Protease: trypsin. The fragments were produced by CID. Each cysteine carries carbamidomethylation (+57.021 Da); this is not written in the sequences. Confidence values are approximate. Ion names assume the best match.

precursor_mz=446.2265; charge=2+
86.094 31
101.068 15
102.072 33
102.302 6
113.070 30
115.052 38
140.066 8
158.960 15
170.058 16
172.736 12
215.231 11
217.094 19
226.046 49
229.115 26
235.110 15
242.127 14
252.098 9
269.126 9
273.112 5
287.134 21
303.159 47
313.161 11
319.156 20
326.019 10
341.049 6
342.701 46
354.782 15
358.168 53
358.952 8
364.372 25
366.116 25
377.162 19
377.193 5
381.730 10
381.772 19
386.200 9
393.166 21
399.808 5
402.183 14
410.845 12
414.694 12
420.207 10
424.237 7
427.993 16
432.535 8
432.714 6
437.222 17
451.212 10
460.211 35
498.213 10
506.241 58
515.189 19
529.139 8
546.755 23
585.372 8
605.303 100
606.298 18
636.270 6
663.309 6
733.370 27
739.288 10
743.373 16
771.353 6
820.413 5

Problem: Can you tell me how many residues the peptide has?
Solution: Residue count: 8.

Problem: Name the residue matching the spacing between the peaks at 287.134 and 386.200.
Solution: The step is 99.066; valine (V) has residue mass 99.068 and matches it.

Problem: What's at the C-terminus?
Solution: R, arginine.

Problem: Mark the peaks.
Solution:
mz,ion
269.126,b3-H2O
287.134,b3
303.159,y5++
377.193,y3
386.200,b4
402.183,y7-NH3++
437.222,precursor-H2O++
498.213,b5-NH3
506.241,y4
605.303,y5
733.370,y6
820.413,y7

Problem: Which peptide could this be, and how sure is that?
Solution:
- ASQVEAMR [90%]

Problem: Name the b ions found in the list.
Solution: b3 and b4.

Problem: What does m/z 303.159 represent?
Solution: m/z 303.159 corresponds to y5++, i.e. the last 5 residues (VEAMR), charge 2+.

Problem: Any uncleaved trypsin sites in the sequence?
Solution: No missed cleavages.

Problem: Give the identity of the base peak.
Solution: m/z 605.303 is assigned as y5, that is, the last 5 residues (VEAMR), charge 1+.